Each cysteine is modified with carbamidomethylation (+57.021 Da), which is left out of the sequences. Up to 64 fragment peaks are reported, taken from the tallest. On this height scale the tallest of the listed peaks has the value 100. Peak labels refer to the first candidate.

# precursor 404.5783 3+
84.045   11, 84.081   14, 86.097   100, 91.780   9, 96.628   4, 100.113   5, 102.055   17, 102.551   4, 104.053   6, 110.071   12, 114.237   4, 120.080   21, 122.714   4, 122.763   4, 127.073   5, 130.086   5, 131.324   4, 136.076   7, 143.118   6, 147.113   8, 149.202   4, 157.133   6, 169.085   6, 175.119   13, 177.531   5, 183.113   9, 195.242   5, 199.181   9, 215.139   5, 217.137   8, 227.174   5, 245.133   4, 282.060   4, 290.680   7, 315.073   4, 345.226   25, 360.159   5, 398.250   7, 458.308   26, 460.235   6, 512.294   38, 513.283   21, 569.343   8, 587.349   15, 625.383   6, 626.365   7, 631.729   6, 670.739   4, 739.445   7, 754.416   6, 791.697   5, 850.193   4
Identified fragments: imm E-H2O at 84.05, imm L/I at 86.10, imm E at 102.06, y1 at 175.12, y3 at 345.23, b4 at 398.25, y4 at 458.31, b5 at 512.29, y5-H2O at 569.34, y5 at 587.35, b6 at 625.38, b7 at 754.42
Sequence: RAIGNIELGIR 0.99
Modified residues: none | Elemental formula: C52H94N18O15 | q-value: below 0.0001 | Source protein: Microtubule-associated protein 1B (Map1b, P14873) | Protein's organism: Mus musculus | Precursor neutral mass: 1210.713 Da

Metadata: Taxon: Mus musculus. Sample details: material: retina; genotype: Pde6b rd10 homozygous; health: retinitis pigmentosa model; time: postnatal day 38; setting: dark rearing to postnatal day 28, then cyclic light rearing for 9 days; sex: male. Digestion enzyme: trypsin. Instrument used: Q Exactive. Fragmentation used: HCD.